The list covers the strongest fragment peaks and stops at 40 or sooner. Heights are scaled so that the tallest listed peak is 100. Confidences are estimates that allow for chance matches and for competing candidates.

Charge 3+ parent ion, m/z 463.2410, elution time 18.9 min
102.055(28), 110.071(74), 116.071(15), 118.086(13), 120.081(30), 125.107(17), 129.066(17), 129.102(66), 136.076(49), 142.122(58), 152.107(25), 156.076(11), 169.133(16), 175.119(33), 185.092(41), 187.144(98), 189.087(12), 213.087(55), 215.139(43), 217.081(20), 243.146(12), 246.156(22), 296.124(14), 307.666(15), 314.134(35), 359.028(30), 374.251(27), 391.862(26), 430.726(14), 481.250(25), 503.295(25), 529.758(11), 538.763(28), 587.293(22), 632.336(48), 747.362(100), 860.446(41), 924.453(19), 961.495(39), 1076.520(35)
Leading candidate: LTPDTLDEEKAR (0.99)
PTMs: none
Monoisotopic mass: 1386.6991 Da
Error: +1.5 ppm
Protein: Teneurin-2 (TENM2, Q9NT68)
Species: Homo sapiens
Observed mass: 1386.701 Da
Explained peaks: 747.362 is y6; 187.144 is a2; 213.087 is internal PD; 632.336 is y5; 215.139 is b2; 860.446 is y7; 185.092 is internal PD-CO; 961.495 is y8; 314.134 is internal TPD; 1076.520 is y9; 175.119 is y1; 102.055 is immonium E; 538.763 is y9++; 374.251 is y3; 391.862 is y10+++; 481.250 is y8++; 503.295 is y4; 246.156 is y2; 587.293 is y10++; 217.081 is internal DT; 307.666 is y5-H2O++; 430.726 is y7++; 296.124 is internal TPD-H2O; 189.087 is internal DT-CO; 243.146 is y4-H2O++; 529.758 is y9-H2O++

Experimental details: The sample was prepared from Homo sapiens. Sample details: strain: EBV-transformed B-lymphoblastoid cell line; material: cells; medium: RPMI with 10% fetal calf serum; extract: HLA-DQ bound peptides, anti-DQ affinity purification and acid elution; method: nano-LC C18, Q Exactive data-dependent acquisition, positive mode. Tandem mass spectra were obtained by HCD.